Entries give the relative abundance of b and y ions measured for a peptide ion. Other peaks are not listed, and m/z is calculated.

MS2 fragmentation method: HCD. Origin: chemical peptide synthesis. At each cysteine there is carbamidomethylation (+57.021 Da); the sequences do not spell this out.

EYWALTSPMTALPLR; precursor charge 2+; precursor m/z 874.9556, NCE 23
moz:175.119 y:5 assignment:y1 | moz:293.113 y:8 assignment:b2 | moz:385.256 y:49 assignment:y3 | moz:479.193 y:22 assignment:b3 | moz:498.340 y:12 assignment:y4 | moz:550.230 y:42 assignment:b4 |
moz:569.377 y:4 assignment:y5 | moz:600.344 y:1 assignment:y11^2+ | moz:663.314 y:34 assignment:b5 | moz:670.425 y:6 assignment:y6 | moz:728.903 y:20 assignment:y13^2+ | moz:764.361 y:23 assignment:b6 |
moz:851.393 y:11 assignment:b7 | moz:898.518 y:100 assignment:y8 | moz:985.550 y:74 assignment:y9 | moz:1086.598 y:92 assignment:y10 | moz:1199.682 y:34 assignment:y11 | moz:1251.571 y:4 assignment:b11 |
moz:1270.719 y:21 assignment:y12 | moz:1364.656 y:9 assignment:b12 | moz:1456.798 y:1 assignment:y13

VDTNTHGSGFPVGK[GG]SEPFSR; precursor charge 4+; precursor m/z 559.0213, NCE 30
moz:175.119 y:7 assignment:y1 | moz:215.103 y:30 assignment:b2 | moz:253.640 y:12 assignment:y4^2+ | moz:262.151 y:6 assignment:y2 | moz:406.547 y:2 assignment:y10^3+ | moz:409.219 y:8 assignment:y3 |
moz:482.746 y:19 assignment:y7^2+ | moz:506.272 y:100 assignment:y4 | moz:508.725 y:8 assignment:b10^2+ | moz:511.257 y:37 assignment:y8^2+ | moz:557.252 y:7 assignment:b11^2+ | moz:560.791 y:3 assignment:y9^2+ |
moz:601.964 y:3 assignment:y16^3+ | moz:609.317 y:60 assignment:y10^2+ | moz:635.315 y:29 assignment:y5 | moz:639.978 y:3 assignment:y17^3+ | moz:673.661 y:26 assignment:y18^3+ | moz:682.852 y:3 assignment:y11^2+ |
moz:712.003 y:43 assignment:y19^3+ | moz:722.347 y:95 assignment:y6 | moz:754.878 y:3 assignment:y13^2+ | moz:783.389 y:7 assignment:y14^2+ | moz:851.918 y:7 assignment:y15^2+ | moz:869.375 y:7 assignment:b9 |
moz:902.442 y:3 assignment:y16^2+ | moz:964.485 y:9 assignment:y7 | moz:1016.443 y:22 assignment:b10 | moz:1021.506 y:64 assignment:y8 | moz:1113.496 y:11 assignment:b11 | moz:1120.575 y:11 assignment:y9 |
moz:1217.627 y:5 assignment:y10

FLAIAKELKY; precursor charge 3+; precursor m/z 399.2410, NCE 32
moz:182.081 y:58 assignment:y1 | moz:261.160 y:33 assignment:b2 | moz:310.176 y:52 assignment:y2 | moz:332.197 y:17 assignment:b3 | moz:340.703 y:10 assignment:y5^2+ | moz:376.221 y:22 assignment:y6^2+ |
moz:423.260 y:30 assignment:y3 | moz:432.763 y:20 assignment:y7^2+ | moz:468.282 y:13 assignment:y8^2+ | moz:552.303 y:20 assignment:y4 | moz:680.398 y:32 assignment:y5 | moz:751.435 y:100 assignment:y6 |
moz:864.519 y:29 assignment:y7

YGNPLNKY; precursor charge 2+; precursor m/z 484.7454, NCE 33
moz:182.081 y:29 assignment:y1 | moz:221.092 y:73 assignment:b2 | moz:310.176 y:30 assignment:y2 | moz:317.682 y:30 assignment:y5^2+ | moz:335.135 y:36 assignment:b3 | moz:374.703 y:3 assignment:y6^2+ |
moz:424.219 y:50 assignment:y3 | moz:432.188 y:5 assignment:b4 | moz:537.303 y:17 assignment:y4 | moz:545.272 y:4 assignment:b5 | moz:634.356 y:100 assignment:y5 | moz:659.315 y:3 assignment:b6 |
moz:748.399 y:12 assignment:y6 | moz:787.410 y:4 assignment:b7 | moz:805.420 y:32 assignment:y7

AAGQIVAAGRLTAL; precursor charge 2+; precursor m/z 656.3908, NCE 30
moz:132.102 y:2 assignment:y1 | moz:143.081 y:19 assignment:b2 | moz:200.103 y:15 assignment:b3 | moz:203.139 y:6 assignment:y2 | moz:304.187 y:2 assignment:y3 | moz:328.162 y:43 assignment:b4 |
moz:441.246 y:23 assignment:b5 | moz:448.259 y:2 assignment:b10^2+ | moz:540.314 y:9 assignment:b6 | moz:573.372 y:2 assignment:y5 | moz:611.351 y:4 assignment:b7 | moz:620.872 y:3 assignment:y13^2+ |
moz:630.393 y:26 assignment:y6 | moz:701.430 y:33 assignment:y7 | moz:772.468 y:78 assignment:y8 | moz:871.536 y:100 assignment:y9 | moz:895.511 y:3 assignment:b10 | moz:984.620 y:37 assignment:y10 |
moz:1008.595 y:4 assignment:b11 | moz:1109.643 y:3 assignment:b12 | moz:1169.700 y:3 assignment:y12 | moz:1180.680 y:2 assignment:b13

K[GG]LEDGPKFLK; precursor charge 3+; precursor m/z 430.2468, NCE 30
moz:147.113 y:44 assignment:y1 | moz:204.136 y:1 assignment:y3^2+ | moz:260.197 y:7 assignment:y2 | moz:316.710 y:7 assignment:y5^2+ | moz:345.221 y:100 assignment:y6^2+ | moz:356.229 y:7 assignment:b2 |
moz:402.734 y:16 assignment:y7^2+ | moz:407.265 y:9 assignment:y3 | moz:467.256 y:39 assignment:y8^2+ | moz:485.272 y:4 assignment:b3 | moz:515.272 y:8 assignment:b8^2+ | moz:523.798 y:59 assignment:y9^2+ |
moz:535.360 y:5 assignment:y4 | moz:571.814 y:2 assignment:b9^2+ | moz:600.299 y:8 assignment:b4 | moz:632.413 y:3 assignment:y5 | moz:657.320 y:5 assignment:b5 | moz:804.461 y:15 assignment:y7 |
moz:882.468 y:2 assignment:b7 | moz:933.504 y:17 assignment:y8 | moz:1046.588 y:9 assignment:y9

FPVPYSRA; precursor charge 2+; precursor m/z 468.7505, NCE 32
moz:245.128 y:24 assignment:b2 | moz:297.156 y:16 assignment:y5^2+ | moz:333.188 y:2 assignment:y3 | moz:344.197 y:4 assignment:b3 | moz:346.690 y:1 assignment:y6^2+ | moz:395.216 y:1 assignment:y7^2+ |
moz:496.251 y:5 assignment:y4 | moz:593.304 y:100 assignment:y5 | moz:692.373 y:20 assignment:y6 | moz:789.425 y:9 assignment:y7

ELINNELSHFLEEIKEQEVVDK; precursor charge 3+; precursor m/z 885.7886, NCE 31
moz:147.113 y:26 assignment:y1 | moz:243.134 y:100 assignment:b2 | moz:262.140 y:43 assignment:y2 | moz:356.218 y:8 assignment:b3 | moz:361.208 y:32 assignment:y3 | moz:460.277 y:21 assignment:y4 |
moz:487.761 y:12 assignment:y8^2+ | moz:544.303 y:16 assignment:y9^2+ | moz:584.304 y:5 assignment:b5 | moz:589.319 y:13 assignment:y5 | moz:608.825 y:5 assignment:y10^2+ | moz:673.346 y:6 assignment:y11^2+ |
moz:717.378 y:16 assignment:y6 | moz:729.888 y:7 assignment:y12^2+ | moz:803.422 y:6 assignment:y13^2+ | moz:841.425 y:5 assignment:b14^2+ | moz:846.420 y:36 assignment:y7 | moz:871.952 y:20 assignment:y14^2+ |
moz:915.468 y:35 assignment:y15^2+ | moz:972.010 y:30 assignment:y16^2+ | moz:974.515 y:33 assignment:y8 | moz:1036.531 y:22 assignment:y17^2+ | moz:1087.599 y:15 assignment:y9 | moz:1093.552 y:31 assignment:y18^2+ |
moz:1150.574 y:63 assignment:y19^2+ | moz:1197.590 y:10 assignment:b10 | moz:1207.116 y:27 assignment:y20^2+ | moz:1216.642 y:15 assignment:y10 | moz:1345.685 y:16 assignment:y11 | moz:1439.717 y:11 assignment:b12 |
moz:1458.769 y:16 assignment:y12 | moz:1605.837 y:9 assignment:y13

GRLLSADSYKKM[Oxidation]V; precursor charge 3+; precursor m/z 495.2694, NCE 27
moz:386.207 y:100 assignment:y6^2+ | moz:440.298 y:14 assignment:b4 | moz:443.721 y:29 assignment:y7^2+ | moz:521.312 y:29 assignment:y4 | moz:527.330 y:29 assignment:b5 | moz:598.367 y:29 assignment:b6 |
moz:610.343 y:43 assignment:b11^2+ | moz:684.375 y:14 assignment:y5 | moz:713.394 y:71 assignment:b7 | moz:771.407 y:14 assignment:y6

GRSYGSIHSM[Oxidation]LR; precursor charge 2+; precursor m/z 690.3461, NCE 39
moz:175.119 y:100 assignment:y1 | moz:214.130 y:33 assignment:b2 | moz:288.203 y:25 assignment:y2 | moz:301.162 y:9 assignment:b3 | moz:429.714 y:51 assignment:b8^2+ | moz:464.225 y:37 assignment:b4 |
moz:473.230 y:44 assignment:b9^2+ | moz:521.247 y:4 assignment:b5 | moz:522.270 y:8 assignment:y4 | moz:546.748 y:7 assignment:b10^2+ | moz:608.279 y:18 assignment:b6 | moz:659.329 y:11 assignment:y5 |
moz:721.363 y:60 assignment:b7 | moz:858.422 y:29 assignment:b8 | moz:916.467 y:6 assignment:y8 | moz:945.454 y:8 assignment:b9

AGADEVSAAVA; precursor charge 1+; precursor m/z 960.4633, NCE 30
moz:129.066 y:6 assignment:b2 | moz:189.123 y:5 assignment:y2 | moz:200.103 y:6 assignment:b3 | moz:315.130 y:60 assignment:b4 | moz:444.173 y:71 assignment:b5 | moz:543.241 y:65 assignment:b6 |
moz:630.273 y:35 assignment:b7 | moz:701.310 y:69 assignment:b8 | moz:772.347 y:100 assignment:b9 | moz:871.416 y:24 assignment:b10

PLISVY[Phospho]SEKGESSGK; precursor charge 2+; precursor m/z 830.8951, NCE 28
moz:204.134 y:10 assignment:y2 | moz:211.144 y:95 assignment:b2 | moz:324.228 y:38 assignment:b3 | moz:378.198 y:15 assignment:y4 | moz:411.260 y:11 assignment:b4 | moz:564.262 y:13 assignment:y6 |
moz:625.769 y:10 assignment:y11^2+ | moz:669.285 y:43 assignment:y12^2+ | moz:692.357 y:10 assignment:y7 | moz:725.827 y:82 assignment:y13^2+ | moz:782.369 y:30 assignment:y14^2+ | moz:908.432 y:14 assignment:y9 |
moz:1151.462 y:55 assignment:y10 | moz:1250.530 y:28 assignment:y11 | moz:1337.562 y:100 assignment:y12 | moz:1450.646 y:25 assignment:y13